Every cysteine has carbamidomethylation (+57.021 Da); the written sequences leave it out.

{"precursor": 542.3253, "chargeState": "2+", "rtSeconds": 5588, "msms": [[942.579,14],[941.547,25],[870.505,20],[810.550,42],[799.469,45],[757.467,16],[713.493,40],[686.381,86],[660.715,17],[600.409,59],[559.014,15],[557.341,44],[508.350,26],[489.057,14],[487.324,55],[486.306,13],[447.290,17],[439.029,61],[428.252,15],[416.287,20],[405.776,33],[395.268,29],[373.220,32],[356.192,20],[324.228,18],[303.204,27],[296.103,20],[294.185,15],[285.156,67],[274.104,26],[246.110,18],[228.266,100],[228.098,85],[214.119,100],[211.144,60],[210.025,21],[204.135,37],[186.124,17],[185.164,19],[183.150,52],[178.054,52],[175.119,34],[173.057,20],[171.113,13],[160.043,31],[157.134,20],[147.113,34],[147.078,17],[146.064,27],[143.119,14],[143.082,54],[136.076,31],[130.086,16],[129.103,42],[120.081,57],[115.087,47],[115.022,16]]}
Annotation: 129.103 = y1-H2O | 130.086 = y1-NH3 | 147.113 = y1 | 173.057 = b2 | 186.124 = y2-H2O | 204.135 = y2 | 246.110 = a3 | 274.104 = b3 | 303.204 = y3 | 324.228 = internal-PLI | 395.268 = internal-PLIA | 405.776 = y8++ | 416.287 = y4 | 447.290 = y9-H2O++ | 487.324 = y5 | 508.350 = internal-PLIAL | 600.409 = y6 | 713.493 = y7 | 810.550 = y8
Best match: DGTPLIALVGK (prob. 99%)
Modified residues: none
Monoisotopic mass: 1082.6336 Da
Explained intensity: 29%
Bonds covered: 9 of 10
Measured neutral mass: 1082.636 Da
Order not shown by the fragments: D1-G2

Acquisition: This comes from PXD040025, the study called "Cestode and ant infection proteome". The sample was prepared from Temnothorax nylanderi. The proteins had been digested by trypsin. Instrument = Q Exactive HF; fragmentation = HCD.